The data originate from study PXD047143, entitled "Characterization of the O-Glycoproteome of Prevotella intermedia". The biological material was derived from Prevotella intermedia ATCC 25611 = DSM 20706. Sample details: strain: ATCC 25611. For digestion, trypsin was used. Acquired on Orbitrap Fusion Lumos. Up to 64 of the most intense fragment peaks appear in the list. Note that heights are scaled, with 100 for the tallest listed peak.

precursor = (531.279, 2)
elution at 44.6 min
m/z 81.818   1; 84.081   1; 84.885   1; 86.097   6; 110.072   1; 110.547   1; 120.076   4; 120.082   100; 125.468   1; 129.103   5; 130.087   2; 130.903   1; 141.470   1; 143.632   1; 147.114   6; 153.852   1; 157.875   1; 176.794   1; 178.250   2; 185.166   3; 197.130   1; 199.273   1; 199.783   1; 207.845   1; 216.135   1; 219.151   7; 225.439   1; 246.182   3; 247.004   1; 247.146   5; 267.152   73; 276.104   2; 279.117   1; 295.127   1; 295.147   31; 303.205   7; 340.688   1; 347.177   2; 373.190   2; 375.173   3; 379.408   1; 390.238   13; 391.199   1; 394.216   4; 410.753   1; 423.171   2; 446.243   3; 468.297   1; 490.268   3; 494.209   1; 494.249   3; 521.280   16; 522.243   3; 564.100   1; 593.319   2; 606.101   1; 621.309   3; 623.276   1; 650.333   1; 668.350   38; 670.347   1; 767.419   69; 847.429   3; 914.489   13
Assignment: FFVFMSGVK
Estimated confidence: 99%
Modified residues: none
Chemical formula: C53H76N10O11S
Theoretical neutral mass: 1060.5416 Da
Share of listed intensity explained: 84%
Species: Prevotella intermedia
Measured neutral mass: 1060.543 Da
Order taken from the database: none
Marked peaks: 120.082: imm. F, 267.152: a(2), 767.419: y(7), 668.350: y(6), 295.147: b(2), 521.280: y(5), 914.489: y(8), 390.238: y(4), 303.205: y(3), 219.151: internal FV-CO, 147.114: y(1), 247.146: internal FV, 129.103: y(1)-H2O, 394.216: b(3), 375.173: internal MSGV, 246.182: y(2), 423.171: internal FMSG, 276.104: internal MSG, 130.087: y(1)-NH3, 279.117: internal FM, 84.081: imm. K-NH3, 650.333: y(6)-H2O